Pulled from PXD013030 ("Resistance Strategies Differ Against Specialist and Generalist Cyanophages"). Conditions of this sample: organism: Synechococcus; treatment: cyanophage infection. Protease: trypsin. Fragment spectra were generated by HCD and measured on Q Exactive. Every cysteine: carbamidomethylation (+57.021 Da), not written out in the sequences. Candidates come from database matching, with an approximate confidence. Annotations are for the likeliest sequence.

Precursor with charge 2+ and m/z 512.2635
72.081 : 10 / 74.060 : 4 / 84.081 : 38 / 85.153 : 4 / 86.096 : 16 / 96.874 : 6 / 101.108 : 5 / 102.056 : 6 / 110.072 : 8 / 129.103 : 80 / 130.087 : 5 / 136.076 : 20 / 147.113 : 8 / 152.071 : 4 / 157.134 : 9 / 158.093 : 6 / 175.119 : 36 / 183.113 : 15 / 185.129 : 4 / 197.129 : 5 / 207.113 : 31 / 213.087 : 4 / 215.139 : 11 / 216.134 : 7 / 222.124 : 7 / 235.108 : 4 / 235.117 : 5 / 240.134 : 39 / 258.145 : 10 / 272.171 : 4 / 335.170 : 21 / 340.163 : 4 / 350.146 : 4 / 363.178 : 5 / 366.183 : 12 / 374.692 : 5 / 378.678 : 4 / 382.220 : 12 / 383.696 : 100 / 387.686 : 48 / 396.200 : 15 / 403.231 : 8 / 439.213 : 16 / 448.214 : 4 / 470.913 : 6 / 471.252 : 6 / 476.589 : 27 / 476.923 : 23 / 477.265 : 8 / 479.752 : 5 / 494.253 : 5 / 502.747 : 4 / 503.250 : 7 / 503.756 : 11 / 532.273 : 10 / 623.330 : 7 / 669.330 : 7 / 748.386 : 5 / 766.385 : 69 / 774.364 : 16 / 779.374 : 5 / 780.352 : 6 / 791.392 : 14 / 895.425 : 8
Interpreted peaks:
m/z 175.119: y(1) +R
m/z 403.231: y(3) +LD
m/z 532.273: y(4) +E
m/z 669.330: y(5) +H
m/z 335.170: y(5)²⁺
m/z 766.385: y(6) +P
m/z 383.696: y(6)²⁺
m/z 895.425: y(7) +E
m/z 448.214: y(7)²⁺
m/z 258.145: b(2) +KE
m/z 158.093: y(1)-NH3
m/z 374.692: y(6)-H2O²⁺
m/z 439.213: y(7)-H2O²⁺
m/z 240.134: b(2)-H2O
m/z 101.108: a(1)
m/z 503.756: parent-NH3²⁺
m/z 235.117: internal PH
m/z 84.081: imm K-NH3
m/z 86.096: imm L/I
m/z 102.056: imm E
m/z 110.072: imm H
Call: KEPHELDR
Estimated confidence: confident
Could also be: none in contention
Modifications: none
Monoisotopic mass: 1022.5145 Da
Mass error: -2.0 ppm
Bonds covered: 6 of 7
Order not shown by the fragments: L6-D7